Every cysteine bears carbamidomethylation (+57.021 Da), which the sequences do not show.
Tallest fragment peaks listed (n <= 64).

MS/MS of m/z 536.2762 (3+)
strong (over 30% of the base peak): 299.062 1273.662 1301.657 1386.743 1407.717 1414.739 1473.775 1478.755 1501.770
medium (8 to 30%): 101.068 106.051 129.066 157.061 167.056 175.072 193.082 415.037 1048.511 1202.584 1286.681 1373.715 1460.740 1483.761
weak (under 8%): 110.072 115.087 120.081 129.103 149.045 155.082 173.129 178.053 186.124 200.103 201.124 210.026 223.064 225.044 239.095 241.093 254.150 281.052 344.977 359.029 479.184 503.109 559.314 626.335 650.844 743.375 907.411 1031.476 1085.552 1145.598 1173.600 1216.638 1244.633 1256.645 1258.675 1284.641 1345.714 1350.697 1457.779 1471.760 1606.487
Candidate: GAAGSRMNFRPGVLSS, probability 0.99
Modified residues: none
Formula: C67H111N23O21S
Calculated monoisotopic mass: 1605.8046 Da
Explained intensity: 72%
Backbone bonds with an ion: 8 of 15
From protein: Inter-alpha-trypsin inhibitor heavy chain H4 (ITIH4, Q14624)
Location: 652-667
Taxon: Homo sapiens
Fragment matches: 1478.755 y14; 1386.743 a14; 1414.739 b14; 1301.657 b13; 1273.662 a13; 1501.770 b15; 1407.717 y13; 1473.775 a15; 106.051 y1; 193.082 y2; 129.066 b2; 1460.740 y14-H2O; 175.072 y2-H2O; 1483.761 b15-H2O; 1048.511 b10; 1202.584 b12; 1350.697 y12; 155.082 internal PG; 201.124 internal LS; 120.081 immonium F; 200.103 b3; 254.150 internal PGV; 559.314 y6; 1031.476 b10-NH3; 173.129 internal LS-CO

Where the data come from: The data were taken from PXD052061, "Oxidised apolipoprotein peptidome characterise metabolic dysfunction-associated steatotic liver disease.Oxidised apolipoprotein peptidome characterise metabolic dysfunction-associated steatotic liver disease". The sample is from Homo sapiens. Digestion protocol: none (no protease). The mass spectrometer used for acquisition was Q Exactive.